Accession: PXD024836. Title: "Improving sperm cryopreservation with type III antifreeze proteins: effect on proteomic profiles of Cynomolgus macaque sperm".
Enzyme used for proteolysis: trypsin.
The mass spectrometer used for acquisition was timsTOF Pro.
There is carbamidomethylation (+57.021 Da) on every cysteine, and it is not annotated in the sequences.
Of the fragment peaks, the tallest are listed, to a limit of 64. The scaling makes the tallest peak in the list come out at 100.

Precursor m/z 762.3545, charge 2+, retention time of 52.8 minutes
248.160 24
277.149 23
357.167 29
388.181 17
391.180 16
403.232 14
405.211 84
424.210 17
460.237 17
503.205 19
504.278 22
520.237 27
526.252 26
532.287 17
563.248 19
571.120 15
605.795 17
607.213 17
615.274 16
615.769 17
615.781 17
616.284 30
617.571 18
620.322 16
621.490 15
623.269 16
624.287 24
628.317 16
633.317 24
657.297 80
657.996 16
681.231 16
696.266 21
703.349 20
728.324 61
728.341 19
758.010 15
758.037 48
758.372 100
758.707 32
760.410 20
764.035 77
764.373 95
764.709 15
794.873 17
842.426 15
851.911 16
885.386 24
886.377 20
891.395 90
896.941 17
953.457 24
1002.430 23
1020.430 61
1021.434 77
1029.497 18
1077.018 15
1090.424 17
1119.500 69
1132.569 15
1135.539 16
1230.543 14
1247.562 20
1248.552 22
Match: LYQVEYAMEAIGH (0.99)
Modifications: none; Chemical formula: C69H102N16O21S; Precursor mass error: -11.9 ppm; Matched intensity: 41%; Cleavages seen: 7 of 12; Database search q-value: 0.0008; Peptide ends: one end was not made by the enzyme; Residues the ladder does not order: L1-Y2, E9-H13
Fragment ions:
526.252  y5
657.297  y6
728.341  y7
891.395  y8
1020.430  y9
1119.500  y10
1247.562  y11
624.287  y11++
277.149  b2
405.211  b3
504.278  b4
633.317  b5
1002.430  y9-H2O
1230.543  y11-NH3
615.274  y11-H2O++
615.781  y11-NH3++
388.181  b3-NH3
616.284  b5-NH3
520.237  internal YQVE
1021.434  y9 isotope